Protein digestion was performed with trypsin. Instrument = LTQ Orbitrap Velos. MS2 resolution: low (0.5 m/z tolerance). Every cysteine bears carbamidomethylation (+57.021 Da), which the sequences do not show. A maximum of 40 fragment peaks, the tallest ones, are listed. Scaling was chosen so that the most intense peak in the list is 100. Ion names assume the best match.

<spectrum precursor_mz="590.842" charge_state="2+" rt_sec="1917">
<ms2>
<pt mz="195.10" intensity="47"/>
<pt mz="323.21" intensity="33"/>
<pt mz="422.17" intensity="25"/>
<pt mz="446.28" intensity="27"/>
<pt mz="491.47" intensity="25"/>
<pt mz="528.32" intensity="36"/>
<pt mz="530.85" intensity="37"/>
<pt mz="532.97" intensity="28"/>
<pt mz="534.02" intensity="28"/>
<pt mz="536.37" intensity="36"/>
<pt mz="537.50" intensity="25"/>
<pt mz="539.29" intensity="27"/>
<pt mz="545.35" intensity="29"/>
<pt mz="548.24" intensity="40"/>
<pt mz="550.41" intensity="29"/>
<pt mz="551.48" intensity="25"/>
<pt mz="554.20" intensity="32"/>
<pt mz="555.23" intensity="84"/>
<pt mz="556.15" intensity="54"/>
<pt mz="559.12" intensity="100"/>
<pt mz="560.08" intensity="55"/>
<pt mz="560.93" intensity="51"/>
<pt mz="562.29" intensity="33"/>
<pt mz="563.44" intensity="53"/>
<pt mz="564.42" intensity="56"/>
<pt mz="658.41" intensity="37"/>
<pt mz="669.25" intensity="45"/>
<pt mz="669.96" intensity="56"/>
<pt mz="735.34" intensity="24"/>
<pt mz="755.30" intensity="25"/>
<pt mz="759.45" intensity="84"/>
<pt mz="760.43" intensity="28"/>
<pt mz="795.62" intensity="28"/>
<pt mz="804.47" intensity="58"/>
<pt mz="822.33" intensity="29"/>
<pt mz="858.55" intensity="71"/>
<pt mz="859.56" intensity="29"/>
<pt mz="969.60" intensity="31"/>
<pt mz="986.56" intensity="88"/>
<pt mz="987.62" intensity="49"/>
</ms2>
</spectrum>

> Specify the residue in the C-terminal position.
K = lysine.

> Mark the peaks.
195.10 b2 | 323.21 b3 | 422.17 b4 | 446.28 y4 | 562.29 y10^2+ | 658.41 y6 | 735.34 b7 | 759.45 y7 | 760.43 y7 isotope | 858.55 y8 | 859.56 y8 isotope | 986.56 y9 | 987.62 y9 isotope

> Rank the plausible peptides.
GHQVTVLGEIK
Probability correct: 0.90

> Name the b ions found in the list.
b2, b3, b4 and b7.

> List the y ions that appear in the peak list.
y4, y6, y7, y8, y9 and y10.

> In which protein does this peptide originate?
Neurotrophin-3 (NTF3, P20783), residues 170 to 180.